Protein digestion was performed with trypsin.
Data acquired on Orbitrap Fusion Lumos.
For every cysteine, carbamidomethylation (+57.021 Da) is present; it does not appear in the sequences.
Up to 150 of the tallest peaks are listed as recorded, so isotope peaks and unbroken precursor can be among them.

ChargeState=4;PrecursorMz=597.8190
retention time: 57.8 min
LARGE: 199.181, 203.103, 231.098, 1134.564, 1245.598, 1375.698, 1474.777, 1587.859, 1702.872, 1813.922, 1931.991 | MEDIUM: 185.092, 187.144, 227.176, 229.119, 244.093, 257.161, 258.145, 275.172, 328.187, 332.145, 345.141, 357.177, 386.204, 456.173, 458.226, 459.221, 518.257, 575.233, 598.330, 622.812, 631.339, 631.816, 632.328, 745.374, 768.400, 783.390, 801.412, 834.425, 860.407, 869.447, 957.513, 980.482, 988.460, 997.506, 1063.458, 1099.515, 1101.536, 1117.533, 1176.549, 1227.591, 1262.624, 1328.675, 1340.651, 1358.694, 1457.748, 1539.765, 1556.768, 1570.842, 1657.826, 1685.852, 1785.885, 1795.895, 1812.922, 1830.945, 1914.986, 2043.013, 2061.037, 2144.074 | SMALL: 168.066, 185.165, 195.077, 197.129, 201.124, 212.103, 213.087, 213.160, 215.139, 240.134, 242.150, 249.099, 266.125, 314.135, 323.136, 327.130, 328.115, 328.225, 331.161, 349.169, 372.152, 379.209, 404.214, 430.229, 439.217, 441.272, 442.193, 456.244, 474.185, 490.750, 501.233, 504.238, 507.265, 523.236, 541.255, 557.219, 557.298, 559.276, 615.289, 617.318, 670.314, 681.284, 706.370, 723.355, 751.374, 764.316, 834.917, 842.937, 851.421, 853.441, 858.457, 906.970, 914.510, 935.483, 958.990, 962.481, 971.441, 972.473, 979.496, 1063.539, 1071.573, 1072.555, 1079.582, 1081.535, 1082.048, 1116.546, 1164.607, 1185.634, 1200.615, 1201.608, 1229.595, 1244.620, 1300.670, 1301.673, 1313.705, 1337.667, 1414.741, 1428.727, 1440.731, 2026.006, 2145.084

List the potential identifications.
IITETQDIVLQHQTHINEQK
Probability: 99%
Also possible: none found

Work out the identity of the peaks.
y11 at 1375.698, y12 at 1474.777, y14 at 1702.872, y16 at 1931.991, y9 at 1134.564, a2 at 199.181, y13 at 1587.859, y15-NH3 at 1813.922, y10-NH3 at 1245.598, TE-CO internal at 203.103, TE internal at 231.098, y7 at 869.447, y8 at 997.506, y15 at 1830.945, y4 at 518.257, y6 at 768.400, TQD internal at 345.141, b2 at 227.176, y14-NH3 at 1685.852, y12-NH3 at 1457.748, y10 at 1262.624, y17 at 2061.037, y18-H2O at 2144.074, y8-NH3 at 980.482, y5 at 631.339, y17-H2O at 2043.013, y2-NH3 at 258.145, y2 at 275.172, y13-NH3 at 1570.842, b7-H2O at 783.390, y9-NH3 at 1117.533, TQDI internal at 458.226, y10-H2O(2+) at 622.812, QD internal at 244.093, TET internal at 332.145, y15-H2O at 1812.922, DIV internal at 328.187, y3-H2O at 386.204, y10(2+) at 631.816, DI internal at 229.119, QDI internal at 357.177, IT-CO internal at 187.144, y2-H2O at 257.161, TET-H2O internal at 314.135, y18-H2O iso1 at 2145.084, TE-H2O internal at 213.087, QH internal at 266.125, y4-NH3 at 501.233, IV-CO internal at 185.165, y3 at 404.214, IT internal at 215.139, y9-H2O at 1116.546, y9-NH3(2+) at 559.276, y6-NH3 at 751.374, y8-H2O at 979.496, IV internal at 213.160, DI-CO internal at 201.124, y14-H2O(2+) at 842.937, y15-H2O(2+) at 906.970, y10-H2O at 1244.620, LQH internal at 379.209, IT-H2O internal at 197.129, LQHQ internal at 507.265, NEQ internal at 372.152, ETQD internal at 474.185, TQD-H2O internal at 327.130, b3 at 328.225, LQ internal at 242.150, QDIV internal at 456.244, DIVL internal at 441.272

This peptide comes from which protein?
Uncharacterized protein (g.14810, A0A1B6EMM2, Cuerna arida), residues 19 to 38.

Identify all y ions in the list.
y2, y3, y4, y5, y6, y7, y8, y9, y10, y11, y12, y13, y14, y15, y16 and y17.

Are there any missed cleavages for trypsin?
No site was missed.

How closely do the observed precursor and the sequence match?
From the calculated m/z, 597.8184, an error of +1.0 ppm follows.